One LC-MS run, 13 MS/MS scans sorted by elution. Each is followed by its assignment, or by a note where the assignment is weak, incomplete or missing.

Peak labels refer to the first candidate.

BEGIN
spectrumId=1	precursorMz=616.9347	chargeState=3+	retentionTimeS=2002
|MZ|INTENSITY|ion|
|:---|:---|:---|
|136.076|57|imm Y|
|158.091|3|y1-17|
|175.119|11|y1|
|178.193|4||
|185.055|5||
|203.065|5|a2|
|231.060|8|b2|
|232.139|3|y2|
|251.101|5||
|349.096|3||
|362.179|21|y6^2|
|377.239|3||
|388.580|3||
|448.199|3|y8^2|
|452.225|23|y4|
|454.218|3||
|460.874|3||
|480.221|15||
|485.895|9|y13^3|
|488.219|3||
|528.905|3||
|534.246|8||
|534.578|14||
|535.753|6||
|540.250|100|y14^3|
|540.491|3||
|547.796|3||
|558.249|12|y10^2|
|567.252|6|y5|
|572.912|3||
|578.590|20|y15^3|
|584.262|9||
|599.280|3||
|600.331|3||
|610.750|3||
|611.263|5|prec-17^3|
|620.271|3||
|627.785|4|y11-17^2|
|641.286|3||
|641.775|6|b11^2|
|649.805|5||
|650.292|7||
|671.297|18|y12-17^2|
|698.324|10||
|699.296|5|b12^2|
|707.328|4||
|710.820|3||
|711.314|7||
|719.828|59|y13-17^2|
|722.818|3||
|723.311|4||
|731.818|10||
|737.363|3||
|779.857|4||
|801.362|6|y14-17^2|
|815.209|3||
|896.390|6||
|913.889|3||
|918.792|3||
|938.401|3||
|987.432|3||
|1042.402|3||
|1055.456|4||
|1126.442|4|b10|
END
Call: DDYPSRGYGDRDGYGR
Reliability: 0.99

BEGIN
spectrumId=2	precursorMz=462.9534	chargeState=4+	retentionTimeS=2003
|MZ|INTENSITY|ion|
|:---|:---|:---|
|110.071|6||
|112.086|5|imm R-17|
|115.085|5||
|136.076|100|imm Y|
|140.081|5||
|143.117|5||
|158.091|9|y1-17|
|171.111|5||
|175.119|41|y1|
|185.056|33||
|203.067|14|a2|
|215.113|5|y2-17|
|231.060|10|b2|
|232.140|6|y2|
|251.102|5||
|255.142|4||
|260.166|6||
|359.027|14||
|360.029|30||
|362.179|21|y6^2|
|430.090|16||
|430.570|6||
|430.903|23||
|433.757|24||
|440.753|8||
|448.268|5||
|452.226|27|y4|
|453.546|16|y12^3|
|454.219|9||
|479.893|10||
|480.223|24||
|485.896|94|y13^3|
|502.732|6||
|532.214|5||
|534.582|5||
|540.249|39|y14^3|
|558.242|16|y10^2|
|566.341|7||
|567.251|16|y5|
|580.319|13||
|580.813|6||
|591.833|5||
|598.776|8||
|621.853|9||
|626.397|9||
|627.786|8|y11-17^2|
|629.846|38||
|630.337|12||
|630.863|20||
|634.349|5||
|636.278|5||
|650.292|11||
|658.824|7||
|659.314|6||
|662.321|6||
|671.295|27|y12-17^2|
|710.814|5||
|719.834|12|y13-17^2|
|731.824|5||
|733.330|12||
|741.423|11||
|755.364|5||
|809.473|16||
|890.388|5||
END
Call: DDYPSRGYGDRDGYGR
Reliability: 0.99

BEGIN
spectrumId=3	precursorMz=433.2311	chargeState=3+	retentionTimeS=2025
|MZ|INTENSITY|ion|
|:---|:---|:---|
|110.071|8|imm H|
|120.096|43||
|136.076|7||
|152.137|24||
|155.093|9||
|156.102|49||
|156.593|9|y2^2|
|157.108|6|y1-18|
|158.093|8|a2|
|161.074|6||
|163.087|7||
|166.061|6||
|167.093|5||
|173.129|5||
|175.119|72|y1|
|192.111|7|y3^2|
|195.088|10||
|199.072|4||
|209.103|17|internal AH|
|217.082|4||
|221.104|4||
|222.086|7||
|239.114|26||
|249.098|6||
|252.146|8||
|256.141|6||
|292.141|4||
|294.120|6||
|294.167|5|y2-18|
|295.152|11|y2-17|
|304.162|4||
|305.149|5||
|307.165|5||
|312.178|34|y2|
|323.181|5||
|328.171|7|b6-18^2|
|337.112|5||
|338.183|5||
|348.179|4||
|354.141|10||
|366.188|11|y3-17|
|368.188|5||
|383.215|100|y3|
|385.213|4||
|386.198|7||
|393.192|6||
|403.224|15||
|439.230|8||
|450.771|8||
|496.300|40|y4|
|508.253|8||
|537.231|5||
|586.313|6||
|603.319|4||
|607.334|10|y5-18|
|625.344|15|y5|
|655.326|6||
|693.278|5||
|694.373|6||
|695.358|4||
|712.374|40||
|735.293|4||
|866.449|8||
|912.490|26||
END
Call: ANM[Oxidation]RALELAHR
Reliability: 0.99
From protein: Coiled-coil domain-containing protein 88B (Ccdc88b, Q4QRL3)
Taxon: Mus musculus

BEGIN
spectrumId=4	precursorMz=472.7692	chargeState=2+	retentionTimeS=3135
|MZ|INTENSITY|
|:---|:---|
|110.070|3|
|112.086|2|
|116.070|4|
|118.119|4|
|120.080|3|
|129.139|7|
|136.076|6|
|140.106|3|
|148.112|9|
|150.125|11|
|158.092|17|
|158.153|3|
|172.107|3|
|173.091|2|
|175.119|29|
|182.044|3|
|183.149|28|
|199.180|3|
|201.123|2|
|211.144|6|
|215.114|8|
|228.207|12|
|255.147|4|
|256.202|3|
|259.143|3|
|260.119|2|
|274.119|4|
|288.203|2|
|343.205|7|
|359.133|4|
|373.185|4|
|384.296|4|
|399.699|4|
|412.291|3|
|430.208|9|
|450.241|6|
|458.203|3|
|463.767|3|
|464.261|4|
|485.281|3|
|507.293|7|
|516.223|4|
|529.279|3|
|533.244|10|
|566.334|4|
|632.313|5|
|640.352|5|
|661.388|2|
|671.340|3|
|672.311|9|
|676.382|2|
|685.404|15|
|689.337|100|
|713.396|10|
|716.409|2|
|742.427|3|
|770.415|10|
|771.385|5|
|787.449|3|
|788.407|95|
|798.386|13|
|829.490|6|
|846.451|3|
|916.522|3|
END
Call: unassigned

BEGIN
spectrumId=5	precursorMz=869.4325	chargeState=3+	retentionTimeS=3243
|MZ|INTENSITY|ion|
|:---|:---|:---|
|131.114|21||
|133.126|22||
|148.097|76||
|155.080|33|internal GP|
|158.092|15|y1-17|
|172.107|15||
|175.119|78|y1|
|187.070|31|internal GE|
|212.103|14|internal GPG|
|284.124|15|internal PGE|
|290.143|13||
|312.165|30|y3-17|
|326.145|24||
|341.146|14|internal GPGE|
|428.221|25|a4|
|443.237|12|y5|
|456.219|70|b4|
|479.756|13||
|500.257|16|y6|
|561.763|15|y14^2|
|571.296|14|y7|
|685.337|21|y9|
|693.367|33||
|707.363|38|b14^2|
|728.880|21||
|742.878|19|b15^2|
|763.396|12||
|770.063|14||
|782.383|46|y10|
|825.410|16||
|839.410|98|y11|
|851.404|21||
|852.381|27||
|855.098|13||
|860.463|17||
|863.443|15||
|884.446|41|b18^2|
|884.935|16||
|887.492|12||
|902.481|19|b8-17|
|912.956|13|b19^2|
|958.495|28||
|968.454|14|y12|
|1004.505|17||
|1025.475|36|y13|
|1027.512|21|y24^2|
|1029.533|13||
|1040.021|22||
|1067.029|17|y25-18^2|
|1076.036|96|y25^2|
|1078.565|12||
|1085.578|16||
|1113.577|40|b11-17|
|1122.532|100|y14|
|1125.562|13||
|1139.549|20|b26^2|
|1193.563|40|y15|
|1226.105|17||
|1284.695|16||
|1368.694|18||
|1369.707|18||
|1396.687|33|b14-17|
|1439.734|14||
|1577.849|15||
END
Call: [Acetyl]-AGERPPLRGPGPGEAPGEGPGGAGGGPGR
Reliability: 0.99
From protein: Dual specificity testis-specific protein kinase 1 (Tesk1, O70146)
Taxon: Mus musculus

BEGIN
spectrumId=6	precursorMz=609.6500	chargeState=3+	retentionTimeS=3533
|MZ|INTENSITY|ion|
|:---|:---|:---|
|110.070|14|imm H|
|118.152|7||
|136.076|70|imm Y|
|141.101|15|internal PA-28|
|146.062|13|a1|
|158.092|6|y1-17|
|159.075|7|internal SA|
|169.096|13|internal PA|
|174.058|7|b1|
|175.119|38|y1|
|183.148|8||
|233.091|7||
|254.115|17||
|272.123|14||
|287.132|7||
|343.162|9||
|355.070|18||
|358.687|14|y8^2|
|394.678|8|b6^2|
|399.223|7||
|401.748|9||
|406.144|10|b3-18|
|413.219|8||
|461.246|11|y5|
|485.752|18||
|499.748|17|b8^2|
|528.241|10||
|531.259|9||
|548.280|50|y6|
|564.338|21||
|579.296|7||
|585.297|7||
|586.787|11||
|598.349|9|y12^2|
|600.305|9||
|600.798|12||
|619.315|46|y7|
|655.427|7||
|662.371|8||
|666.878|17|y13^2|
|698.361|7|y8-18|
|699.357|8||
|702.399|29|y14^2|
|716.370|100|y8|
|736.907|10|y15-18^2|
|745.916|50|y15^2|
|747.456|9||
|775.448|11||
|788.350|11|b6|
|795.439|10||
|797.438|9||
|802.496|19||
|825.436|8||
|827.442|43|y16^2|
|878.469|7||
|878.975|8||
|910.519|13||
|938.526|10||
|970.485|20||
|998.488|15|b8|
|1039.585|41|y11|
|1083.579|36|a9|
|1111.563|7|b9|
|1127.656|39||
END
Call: [Acetyl]-MYSAHRPLIPASGAASR
Reliability: 0.99
From protein: Isoform 2 of Protein capicua homolog (Cic, Q924A2-2)
Taxon: Mus musculus

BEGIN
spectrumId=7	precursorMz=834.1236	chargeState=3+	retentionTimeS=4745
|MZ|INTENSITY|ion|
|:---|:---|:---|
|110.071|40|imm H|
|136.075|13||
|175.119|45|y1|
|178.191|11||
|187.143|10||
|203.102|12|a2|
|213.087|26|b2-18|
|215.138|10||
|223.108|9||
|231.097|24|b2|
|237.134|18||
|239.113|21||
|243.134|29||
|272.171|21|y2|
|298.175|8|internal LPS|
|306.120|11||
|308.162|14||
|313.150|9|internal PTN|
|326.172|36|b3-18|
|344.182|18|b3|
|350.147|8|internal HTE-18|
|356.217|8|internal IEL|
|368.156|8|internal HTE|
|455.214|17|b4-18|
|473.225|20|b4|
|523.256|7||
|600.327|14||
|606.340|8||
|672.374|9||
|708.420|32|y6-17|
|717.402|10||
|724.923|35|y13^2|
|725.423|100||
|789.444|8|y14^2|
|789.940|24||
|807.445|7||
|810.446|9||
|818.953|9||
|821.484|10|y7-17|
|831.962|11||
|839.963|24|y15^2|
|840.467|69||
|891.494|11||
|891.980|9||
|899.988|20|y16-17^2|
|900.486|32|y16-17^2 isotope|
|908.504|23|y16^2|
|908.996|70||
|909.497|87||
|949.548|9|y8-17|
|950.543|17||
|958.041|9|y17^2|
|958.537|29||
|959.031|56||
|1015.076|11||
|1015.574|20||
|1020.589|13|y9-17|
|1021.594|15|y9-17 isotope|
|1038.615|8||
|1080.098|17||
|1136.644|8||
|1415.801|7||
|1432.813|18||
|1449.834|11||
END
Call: ETIELVHTEPTNVAQLPSRIPR
Reliability: 0.90
From protein: Twinfilin-2 (Twf2, Q9Z0P5)
Taxon: Mus musculus

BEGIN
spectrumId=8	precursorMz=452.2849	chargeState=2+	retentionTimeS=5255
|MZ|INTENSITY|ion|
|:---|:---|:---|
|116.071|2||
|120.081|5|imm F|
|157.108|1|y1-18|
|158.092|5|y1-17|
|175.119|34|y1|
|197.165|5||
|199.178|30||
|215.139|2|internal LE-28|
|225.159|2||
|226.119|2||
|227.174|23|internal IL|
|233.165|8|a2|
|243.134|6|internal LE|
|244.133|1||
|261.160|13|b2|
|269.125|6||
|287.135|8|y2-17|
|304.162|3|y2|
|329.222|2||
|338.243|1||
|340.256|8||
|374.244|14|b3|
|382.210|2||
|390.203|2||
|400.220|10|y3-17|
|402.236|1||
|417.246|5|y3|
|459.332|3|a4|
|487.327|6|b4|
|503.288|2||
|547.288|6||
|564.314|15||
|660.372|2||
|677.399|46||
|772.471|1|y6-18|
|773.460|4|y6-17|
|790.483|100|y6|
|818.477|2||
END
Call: LFILLER
Reliability: 0.99
From protein: R-spondin-1 (Rspo1, Q9Z132)
Taxon: Mus musculus

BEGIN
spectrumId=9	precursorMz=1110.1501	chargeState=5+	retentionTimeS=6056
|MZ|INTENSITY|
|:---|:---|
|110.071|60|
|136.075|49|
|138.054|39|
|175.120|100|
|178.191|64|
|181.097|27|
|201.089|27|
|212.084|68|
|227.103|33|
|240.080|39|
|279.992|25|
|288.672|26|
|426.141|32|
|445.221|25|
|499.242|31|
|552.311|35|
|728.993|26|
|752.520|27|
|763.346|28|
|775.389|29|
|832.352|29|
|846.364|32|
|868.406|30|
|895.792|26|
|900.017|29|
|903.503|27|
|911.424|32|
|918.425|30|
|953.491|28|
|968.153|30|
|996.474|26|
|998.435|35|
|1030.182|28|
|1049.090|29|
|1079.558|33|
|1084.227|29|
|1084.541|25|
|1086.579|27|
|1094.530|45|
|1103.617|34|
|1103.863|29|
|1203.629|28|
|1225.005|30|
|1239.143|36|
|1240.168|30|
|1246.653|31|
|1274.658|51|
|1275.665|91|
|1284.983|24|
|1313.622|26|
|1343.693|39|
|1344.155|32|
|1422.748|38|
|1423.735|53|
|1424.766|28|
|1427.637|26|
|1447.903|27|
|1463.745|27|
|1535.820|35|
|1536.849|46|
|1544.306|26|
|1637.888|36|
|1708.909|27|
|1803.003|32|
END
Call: no confident match

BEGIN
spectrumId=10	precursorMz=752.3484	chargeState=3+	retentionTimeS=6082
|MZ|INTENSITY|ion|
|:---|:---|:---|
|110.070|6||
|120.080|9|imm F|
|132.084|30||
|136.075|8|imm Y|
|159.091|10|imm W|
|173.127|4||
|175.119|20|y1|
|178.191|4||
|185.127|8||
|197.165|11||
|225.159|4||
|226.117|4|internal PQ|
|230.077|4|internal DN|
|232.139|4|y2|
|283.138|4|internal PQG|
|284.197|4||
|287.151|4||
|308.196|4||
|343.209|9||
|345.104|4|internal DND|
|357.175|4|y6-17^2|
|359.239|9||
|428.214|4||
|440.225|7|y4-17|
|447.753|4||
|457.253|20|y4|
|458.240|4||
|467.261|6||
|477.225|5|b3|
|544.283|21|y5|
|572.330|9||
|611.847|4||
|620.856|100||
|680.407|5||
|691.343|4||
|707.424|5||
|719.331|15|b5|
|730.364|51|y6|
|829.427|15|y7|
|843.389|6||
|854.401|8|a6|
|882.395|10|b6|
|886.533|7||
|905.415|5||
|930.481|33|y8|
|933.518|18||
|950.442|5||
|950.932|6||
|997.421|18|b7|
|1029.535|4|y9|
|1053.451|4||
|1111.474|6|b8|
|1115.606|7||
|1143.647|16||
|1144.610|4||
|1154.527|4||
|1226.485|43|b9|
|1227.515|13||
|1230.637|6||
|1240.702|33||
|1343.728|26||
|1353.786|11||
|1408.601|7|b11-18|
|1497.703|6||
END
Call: [Acetyl]-MFRNQYDNDVTVWSPQGR
Reliability: 0.99
From protein: Proteasome subunit alpha type-1 (Psma1, Q9R1P4)
Taxon: Mus musculus

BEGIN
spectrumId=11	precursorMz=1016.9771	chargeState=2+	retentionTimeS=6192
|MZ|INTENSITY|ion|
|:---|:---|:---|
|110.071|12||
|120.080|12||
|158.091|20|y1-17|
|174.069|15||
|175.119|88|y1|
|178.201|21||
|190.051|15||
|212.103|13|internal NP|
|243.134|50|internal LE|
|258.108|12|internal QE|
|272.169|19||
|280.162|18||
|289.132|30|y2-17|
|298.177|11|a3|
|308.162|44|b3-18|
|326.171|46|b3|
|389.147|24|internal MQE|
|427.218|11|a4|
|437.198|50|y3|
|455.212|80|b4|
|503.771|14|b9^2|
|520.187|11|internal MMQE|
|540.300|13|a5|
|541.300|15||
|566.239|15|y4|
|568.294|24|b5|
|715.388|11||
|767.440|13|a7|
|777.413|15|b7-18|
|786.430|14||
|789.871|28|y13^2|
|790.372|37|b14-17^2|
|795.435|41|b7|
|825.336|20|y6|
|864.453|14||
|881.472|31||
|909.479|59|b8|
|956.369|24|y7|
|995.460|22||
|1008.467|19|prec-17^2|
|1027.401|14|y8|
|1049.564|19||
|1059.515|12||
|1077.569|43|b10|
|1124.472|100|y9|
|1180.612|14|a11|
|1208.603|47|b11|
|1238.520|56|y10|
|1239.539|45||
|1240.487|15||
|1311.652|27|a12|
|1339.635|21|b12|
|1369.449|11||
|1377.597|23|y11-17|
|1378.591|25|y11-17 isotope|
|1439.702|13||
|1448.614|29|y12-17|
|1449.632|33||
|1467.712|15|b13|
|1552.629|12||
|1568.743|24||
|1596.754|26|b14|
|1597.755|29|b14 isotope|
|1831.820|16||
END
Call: [Gln->pyro-Glu]-QTLELARNPAMMQEMMR
Reliability: 0.50
Other possibilities: [Gln->pyro-Glu]-QTLEIARNPAMMQEMMR - 0.50
I/L variants: identical fragment masses.

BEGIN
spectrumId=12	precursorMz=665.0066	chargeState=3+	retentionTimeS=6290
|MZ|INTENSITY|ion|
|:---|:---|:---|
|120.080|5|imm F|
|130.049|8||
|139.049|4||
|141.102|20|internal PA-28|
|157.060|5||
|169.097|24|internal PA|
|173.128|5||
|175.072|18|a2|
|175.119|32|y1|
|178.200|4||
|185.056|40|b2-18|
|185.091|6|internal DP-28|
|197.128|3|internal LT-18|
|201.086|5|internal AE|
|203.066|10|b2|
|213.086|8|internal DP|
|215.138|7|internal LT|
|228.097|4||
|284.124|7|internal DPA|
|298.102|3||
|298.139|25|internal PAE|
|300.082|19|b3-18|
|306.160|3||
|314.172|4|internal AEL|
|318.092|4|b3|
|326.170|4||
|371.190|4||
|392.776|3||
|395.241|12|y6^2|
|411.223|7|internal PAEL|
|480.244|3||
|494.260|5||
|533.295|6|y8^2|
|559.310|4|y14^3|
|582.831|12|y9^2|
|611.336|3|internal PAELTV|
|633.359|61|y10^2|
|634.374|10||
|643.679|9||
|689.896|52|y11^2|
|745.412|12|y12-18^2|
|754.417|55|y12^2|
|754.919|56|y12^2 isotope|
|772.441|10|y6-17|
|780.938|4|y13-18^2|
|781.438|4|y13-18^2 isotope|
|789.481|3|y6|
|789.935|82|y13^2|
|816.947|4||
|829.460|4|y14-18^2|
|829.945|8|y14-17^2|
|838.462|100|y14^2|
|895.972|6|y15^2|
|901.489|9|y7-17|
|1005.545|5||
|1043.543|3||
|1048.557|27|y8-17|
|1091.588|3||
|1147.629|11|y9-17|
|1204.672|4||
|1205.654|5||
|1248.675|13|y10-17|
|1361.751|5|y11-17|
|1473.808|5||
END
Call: DSDPAELTVFERPTFLR
Reliability: 0.99
From protein: Roundabout homolog 2 (Robo2, Q7TPD3)
Taxon: Mus musculus

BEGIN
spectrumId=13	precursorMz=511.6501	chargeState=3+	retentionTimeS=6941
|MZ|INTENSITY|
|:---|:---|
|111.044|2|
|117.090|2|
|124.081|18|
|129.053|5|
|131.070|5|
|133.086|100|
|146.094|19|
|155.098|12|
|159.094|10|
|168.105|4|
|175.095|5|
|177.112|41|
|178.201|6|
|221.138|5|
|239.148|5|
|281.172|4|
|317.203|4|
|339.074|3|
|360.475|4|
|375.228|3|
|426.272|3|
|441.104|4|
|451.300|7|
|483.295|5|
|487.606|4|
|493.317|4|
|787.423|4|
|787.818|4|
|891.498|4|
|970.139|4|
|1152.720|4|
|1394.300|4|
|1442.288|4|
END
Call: no confident match

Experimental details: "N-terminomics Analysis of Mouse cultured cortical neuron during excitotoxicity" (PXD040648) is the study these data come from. Origin (species): Mus musculus. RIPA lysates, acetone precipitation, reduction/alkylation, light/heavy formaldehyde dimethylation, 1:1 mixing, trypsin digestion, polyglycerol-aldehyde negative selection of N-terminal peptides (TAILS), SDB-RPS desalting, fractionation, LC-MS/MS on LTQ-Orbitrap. Sample details: strain: C57BL/6; material: primary cortical neurons (embryonic, 7 days in vitro); medium: neurobasal medium with B27; extract: N-terminal peptide enrichment (TAILS); fraction: fraction 2. Enzymatic digestion was performed using trypsin. The spectra come from LTQ Orbitrap, and fragmentation was by HCD.